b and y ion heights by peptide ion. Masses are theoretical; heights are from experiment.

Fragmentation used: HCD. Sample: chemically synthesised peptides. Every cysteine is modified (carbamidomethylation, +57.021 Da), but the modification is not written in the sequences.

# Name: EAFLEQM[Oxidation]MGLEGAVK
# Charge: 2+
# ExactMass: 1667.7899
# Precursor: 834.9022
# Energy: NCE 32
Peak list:
• (147.113 0.33) y1
• (201.087 0.97) b2
• (246.181 0.21) y2
• (317.218 0.12) y3
• (348.155 1.00) b3
• (374.240 0.72) y4
• (503.282 0.25) y5
• (616.366 0.17) y6
• (673.388 0.50) y7
• (804.428 0.52) y8
• (951.464 0.18) y9
• (1079.522 0.25) y10
• (1208.565 0.32) y11
$$$$

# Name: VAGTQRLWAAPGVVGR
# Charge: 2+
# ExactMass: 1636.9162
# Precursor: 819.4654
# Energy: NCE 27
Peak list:
• (171.113 0.10) b2
• (175.119 0.50) y1
• (228.134 0.07) b3
• (232.140 0.30) y2
• (331.209 0.18) y3
• (584.352 0.83) y6
• (591.349 0.12) y11++
• (613.342 0.21) b6
• (654.365 0.13) b13++
• (655.378 0.44) y12++
• (655.389 0.44) y7
• (705.902 0.09) y13++
• (726.426 0.70) y8
• (734.413 0.15) y14++
• (912.505 0.72) y9
• (983.542 0.25) b9
• (1025.589 0.49) y10
• (1054.579 1.00) b10
• (1208.653 0.09) b12
• (1307.722 0.31) b13
• (1406.790 0.13) b14
• (1463.812 0.27) b15
$$$$

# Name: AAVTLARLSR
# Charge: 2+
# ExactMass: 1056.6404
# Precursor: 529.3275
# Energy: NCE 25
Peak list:
• (143.081 0.19) b2
• (175.119 1.00) y1
• (242.150 0.35) b3
• (262.151 0.19) y2
• (343.198 0.76) b4
• (375.235 0.24) y3
• (458.290 0.28) y8++
• (527.319 0.15) b6
• (602.373 0.11) y5
• (683.420 0.17) b7
• (796.504 0.12) b8
• (883.536 0.73) b9
$$$$

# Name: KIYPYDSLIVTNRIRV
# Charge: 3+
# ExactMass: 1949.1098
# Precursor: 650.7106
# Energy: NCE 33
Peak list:
• (118.086 0.01) y1
• (242.186 0.07) b2
• (274.187 0.01) y2
• (405.250 0.10) b3
• (429.269 0.01) y7++
• (485.811 0.01) y8++
• (542.353 0.01) y9++
• (585.870 0.25) y10++
• (643.383 0.07) y11++
• (724.915 0.16) y12++
• (758.463 0.01) y6
• (773.441 1.00) y13++
• (780.393 0.01) b6
• (854.973 0.78) y14++
• (857.532 0.01) y7
• (911.515 0.22) y15++
• (917.023 0.02) b15++
• (970.616 0.01) y8
• (980.509 0.01) b8
$$$$

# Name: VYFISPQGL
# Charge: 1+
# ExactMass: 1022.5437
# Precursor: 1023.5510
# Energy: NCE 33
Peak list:
• (132.102 0.04) y1
• (189.123 0.01) y2
• (263.139 0.50) b2
• (317.182 0.15) y3
• (410.207 0.33) b3
• (414.235 1.00) y4
• (501.267 0.27) y5
• (523.292 0.02) b4
• (610.324 0.02) b5
• (614.351 0.01) y6
• (707.376 0.01) b6
• (761.419 0.01) y7
• (835.435 0.01) b7
• (892.456 0.01) b8
$$$$

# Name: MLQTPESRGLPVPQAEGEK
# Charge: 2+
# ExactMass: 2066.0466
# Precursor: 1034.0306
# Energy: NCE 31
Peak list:
• (147.113 0.09) y1
• (245.132 0.08) b2
• (276.155 0.04) y2
• (333.177 0.27) y3
• (373.190 0.14) b3
• (462.219 0.14) y4
• (474.238 0.09) b4
• (533.257 0.24) y5
• (661.315 0.03) y6
• (684.367 0.03) y13++
• (700.333 0.01) b6
• (758.368 1.00) y7
• (797.415 0.15) y15++
• (847.939 0.08) y16++
• (857.436 0.01) y8
• (911.968 0.08) y17++
• (943.467 0.03) b8
• (954.489 0.20) y9
• (968.510 0.06) y18++
• (1000.488 0.02) b9
• (1067.573 0.01) y10
• (1113.572 0.26) b10
• (1124.595 0.02) y11
• (1210.625 0.02) b11
• (1280.696 0.02) y12
• (1309.693 0.60) b12
• (1367.728 0.04) y13
• (1496.770 0.02) y14
• (1534.805 0.07) b14
• (1593.823 0.18) y15
• (1605.842 0.04) b15
• (1694.871 0.06) y16
• (1734.884 0.07) b16
• (1920.948 0.02) b18
$$$$

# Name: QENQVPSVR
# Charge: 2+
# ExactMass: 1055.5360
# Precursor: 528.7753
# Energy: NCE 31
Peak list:
• (175.119 0.08) y1
• (229.640 0.01) y4++
• (258.108 0.05) b2
• (274.187 0.01) y2
• (361.219 0.04) y3
• (372.151 0.13) b3
• (400.225 0.01) y7++
• (458.272 1.00) y4
• (500.210 0.03) b4
• (557.341 0.20) y5
• (599.278 0.01) b5
• (685.399 0.09) y6
• (799.442 0.26) y7
• (928.485 0.05) y8
$$$$

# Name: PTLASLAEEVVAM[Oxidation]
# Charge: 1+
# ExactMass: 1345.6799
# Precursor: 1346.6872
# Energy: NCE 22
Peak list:
• (383.229 0.02) b4
• (435.227 0.01) y4
• (470.261 0.01) b5
• (564.270 0.01) y5
• (583.345 0.05) b6
• (654.382 0.09) b7
• (693.312 0.03) y6
• (764.349 0.06) y7
• (783.425 0.13) b8
• (877.434 0.02) y8
• (912.467 0.37) b9
• (964.466 0.03) y9
• (1011.536 0.88) b10
• (1035.503 0.02) y10
• (1110.604 1.00) b11
• (1181.641 0.61) b12
$$$$

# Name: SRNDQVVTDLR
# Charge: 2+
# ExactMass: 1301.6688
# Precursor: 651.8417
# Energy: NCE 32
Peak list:
• (175.119 0.10) y1
• (244.140 0.02) b2
• (288.203 1.00) y2
• (350.672 0.01) b6++
• (403.230 0.01) y3
• (473.210 0.14) b4
• (504.278 0.02) y4
• (601.269 0.01) b5
• (603.346 0.04) y5
• (608.326 0.01) y10++
• (700.337 0.02) b6
• (702.414 0.02) y6
• (799.406 0.03) b7
• (830.473 0.07) y7
• (900.453 0.01) b8
• (945.500 0.02) y8
• (1015.480 0.57) b9
• (1059.543 0.03) y9
• (1128.564 0.01) b10
$$$$

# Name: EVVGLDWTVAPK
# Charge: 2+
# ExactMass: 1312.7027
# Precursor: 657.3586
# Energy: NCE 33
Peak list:
• (147.113 0.09) y1
• (229.118 0.87) b2
• (244.166 0.69) y2
• (315.203 0.54) y3
• (328.187 0.06) b3
• (385.208 0.25) b4
• (408.716 0.01) y7++
• (414.271 0.17) y4
• (465.258 0.02) y8++
• (498.292 0.02) b5
• (515.319 0.24) y5
• (543.303 0.05) y10++
• (613.319 0.01) b6
• (701.398 0.41) y6
• (799.398 0.01) b7
• (816.425 0.72) y7
• (900.446 0.01) b8
• (929.509 0.19) y8
• (986.531 1.00) y9
• (1070.552 0.01) b10
• (1085.599 0.45) y10
• (1184.667 0.01) y11
$$$$

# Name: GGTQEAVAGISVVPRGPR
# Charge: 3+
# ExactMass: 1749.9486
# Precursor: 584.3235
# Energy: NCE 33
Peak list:
• (115.050 0.01) b2
• (175.119 0.07) y1
• (216.098 0.09) b3
• (272.172 0.02) y2
• (291.677 0.02) y5++
• (329.193 0.04) y3
• (341.211 0.02) y6++
• (344.156 0.03) b4
• (390.746 0.01) y7++
• (434.262 0.10) y8++
• (473.199 0.04) b5
• (490.804 0.05) y9++
• (519.314 0.46) y10++
• (544.236 0.02) b6
• (554.833 1.00) y11++
• (582.347 0.07) y5
• (604.367 0.72) y12++
• (639.886 1.00) y13++
• (643.305 0.01) b7
• (681.415 0.03) y6
• (704.407 0.92) y14++
• (768.436 0.16) y15++
• (867.516 0.04) y8
• (1037.621 0.01) y10
• (1108.659 0.01) y11
$$$$

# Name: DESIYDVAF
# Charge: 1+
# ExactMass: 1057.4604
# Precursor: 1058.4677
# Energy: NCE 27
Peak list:
• (166.086 0.03) y1
• (237.123 0.13) y2
• (245.077 0.41) b2
• (332.109 1.00) b3
• (336.192 0.06) y3
• (445.193 0.68) b4
• (451.219 0.03) y4
• (608.256 0.31) b5
• (614.282 0.12) y5
• (723.283 0.63) b6
• (822.352 0.34) b7
• (893.389 0.18) b8
$$$$

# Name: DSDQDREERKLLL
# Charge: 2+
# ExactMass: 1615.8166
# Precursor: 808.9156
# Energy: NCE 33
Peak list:
• (132.102 0.01) y1
• (203.066 0.03) b2
• (245.186 0.04) y2
• (318.093 0.01) b3
• (486.365 0.05) y4
• (528.830 0.55) y8++
• (566.237 0.09) b9++
• (586.343 0.03) y9++
• (642.466 0.09) y5
• (650.373 0.77) y10++
• (707.886 0.05) y11++
• (717.280 0.03) b6
• (751.402 1.00) y12++
• (771.509 0.11) y6
• (846.322 0.06) b7
• (900.551 0.05) y7
• (975.365 0.06) b8
• (1131.466 0.04) b9
$$$$